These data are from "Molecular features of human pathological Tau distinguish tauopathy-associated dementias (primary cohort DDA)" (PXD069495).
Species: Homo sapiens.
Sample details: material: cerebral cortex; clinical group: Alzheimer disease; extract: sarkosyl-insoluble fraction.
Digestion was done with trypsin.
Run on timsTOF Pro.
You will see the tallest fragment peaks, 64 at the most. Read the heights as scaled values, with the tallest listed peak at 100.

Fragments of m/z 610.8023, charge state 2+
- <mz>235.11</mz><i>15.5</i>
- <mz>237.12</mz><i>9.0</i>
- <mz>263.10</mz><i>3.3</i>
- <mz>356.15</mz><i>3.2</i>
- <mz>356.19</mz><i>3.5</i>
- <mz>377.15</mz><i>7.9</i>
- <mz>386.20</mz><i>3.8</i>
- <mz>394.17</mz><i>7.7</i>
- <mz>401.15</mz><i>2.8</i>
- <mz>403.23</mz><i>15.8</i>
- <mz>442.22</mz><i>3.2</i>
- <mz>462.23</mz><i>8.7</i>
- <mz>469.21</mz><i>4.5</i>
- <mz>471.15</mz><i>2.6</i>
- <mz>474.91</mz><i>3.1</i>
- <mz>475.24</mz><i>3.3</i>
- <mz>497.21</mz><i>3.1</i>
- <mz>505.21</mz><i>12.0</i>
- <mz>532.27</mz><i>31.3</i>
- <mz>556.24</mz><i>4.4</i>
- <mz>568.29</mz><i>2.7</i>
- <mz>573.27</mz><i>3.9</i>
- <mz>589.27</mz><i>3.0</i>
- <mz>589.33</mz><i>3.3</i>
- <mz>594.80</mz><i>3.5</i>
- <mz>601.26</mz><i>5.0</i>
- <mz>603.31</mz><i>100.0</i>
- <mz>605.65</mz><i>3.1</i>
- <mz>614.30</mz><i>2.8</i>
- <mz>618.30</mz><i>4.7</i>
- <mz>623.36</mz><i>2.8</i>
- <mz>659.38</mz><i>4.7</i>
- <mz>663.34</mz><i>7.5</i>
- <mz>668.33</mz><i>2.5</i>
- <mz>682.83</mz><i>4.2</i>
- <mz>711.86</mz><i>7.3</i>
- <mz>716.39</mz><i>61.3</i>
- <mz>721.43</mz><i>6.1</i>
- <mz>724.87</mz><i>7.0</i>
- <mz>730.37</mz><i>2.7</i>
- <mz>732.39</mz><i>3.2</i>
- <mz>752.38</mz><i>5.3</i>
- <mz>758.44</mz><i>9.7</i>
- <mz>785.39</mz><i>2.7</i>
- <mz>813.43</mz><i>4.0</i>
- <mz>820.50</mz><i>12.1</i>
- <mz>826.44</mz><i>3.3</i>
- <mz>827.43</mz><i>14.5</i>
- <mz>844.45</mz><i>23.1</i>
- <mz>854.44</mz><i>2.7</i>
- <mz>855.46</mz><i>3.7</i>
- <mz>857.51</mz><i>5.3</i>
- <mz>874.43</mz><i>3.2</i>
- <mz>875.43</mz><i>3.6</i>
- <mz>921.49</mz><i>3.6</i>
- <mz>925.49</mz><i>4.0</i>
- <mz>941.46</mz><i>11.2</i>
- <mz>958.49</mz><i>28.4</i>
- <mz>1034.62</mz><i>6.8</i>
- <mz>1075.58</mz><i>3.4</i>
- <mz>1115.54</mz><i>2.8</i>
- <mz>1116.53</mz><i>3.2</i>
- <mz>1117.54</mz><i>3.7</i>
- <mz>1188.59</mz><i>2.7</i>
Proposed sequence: DFNQLAELDR 99%
Elemental formula: C52H81N15O19
Monoisotopic mass: 1219.5833 Da
Precursor error: +5.5 ppm
Bonds covered: 6 of 9
Protein: Spectrin alpha chain, non-erythrocytic 1 (SPTAN1, Q13813)
Species: Homo sapiens
Termini: one end was not made by the enzyme
Order not shown by the fragments: D1-F2, L8-R10
Peaks accounted for: 235.11 (a2) | 263.10 (b2) | 356.19 (NQL internal) | 377.15 (b3) | 386.20 (y3-NH3) | 403.23 (y3) | 505.21 (b4) | 532.27 (y4) | 601.26 (b5-NH3) | 603.31 (y5) | 618.30 (b5) | 716.39 (y6) | 826.44 (y7-H2O) | 827.43 (y7-NH3) | 844.45 (y7) | 941.46 (y8-NH3) | 958.49 (y8)